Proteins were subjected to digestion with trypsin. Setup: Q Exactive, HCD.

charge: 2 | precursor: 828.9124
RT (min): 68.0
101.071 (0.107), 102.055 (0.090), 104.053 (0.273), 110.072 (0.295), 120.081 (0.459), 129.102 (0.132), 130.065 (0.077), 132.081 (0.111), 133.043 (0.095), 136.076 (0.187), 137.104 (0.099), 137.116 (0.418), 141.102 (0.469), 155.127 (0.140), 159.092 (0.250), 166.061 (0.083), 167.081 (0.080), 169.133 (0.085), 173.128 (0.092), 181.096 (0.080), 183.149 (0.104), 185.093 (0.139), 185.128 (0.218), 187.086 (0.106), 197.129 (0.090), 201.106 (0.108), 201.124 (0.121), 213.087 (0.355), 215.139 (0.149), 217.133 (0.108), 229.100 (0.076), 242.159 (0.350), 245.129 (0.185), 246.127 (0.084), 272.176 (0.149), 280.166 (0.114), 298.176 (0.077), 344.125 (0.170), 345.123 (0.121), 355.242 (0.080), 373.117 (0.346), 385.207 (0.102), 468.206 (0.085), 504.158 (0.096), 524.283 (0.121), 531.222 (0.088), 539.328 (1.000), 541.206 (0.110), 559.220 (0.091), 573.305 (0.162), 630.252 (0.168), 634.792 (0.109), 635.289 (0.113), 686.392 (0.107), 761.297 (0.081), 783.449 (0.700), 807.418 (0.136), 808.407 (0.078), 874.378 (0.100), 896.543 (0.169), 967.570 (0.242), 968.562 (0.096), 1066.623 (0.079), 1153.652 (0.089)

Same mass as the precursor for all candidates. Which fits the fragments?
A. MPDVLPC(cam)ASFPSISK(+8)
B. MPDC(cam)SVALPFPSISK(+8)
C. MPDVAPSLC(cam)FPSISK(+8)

B

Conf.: secure, 99%
Identified fragments:
y1	155.127
y2	242.159
y3	355.242
y5	539.328
y6	686.392
y7	783.449
y8	896.543
y9	967.570
y10	1066.623
y11	1153.652
b2	229.100
b3	344.125
b4	504.158
b7	761.297
b8	874.378
y1-H2O	137.116
a2	201.106
internal-PSI-H2O	280.166
internal-PSI	298.176
internal-PDC(cam)	373.117
internal-PSIS	385.207
internal-PDC(cam)SV	559.220
internal-PDC(cam)SVA	630.252
Imm-M	104.053
Imm-F	120.081
Imm-C(cam)	133.043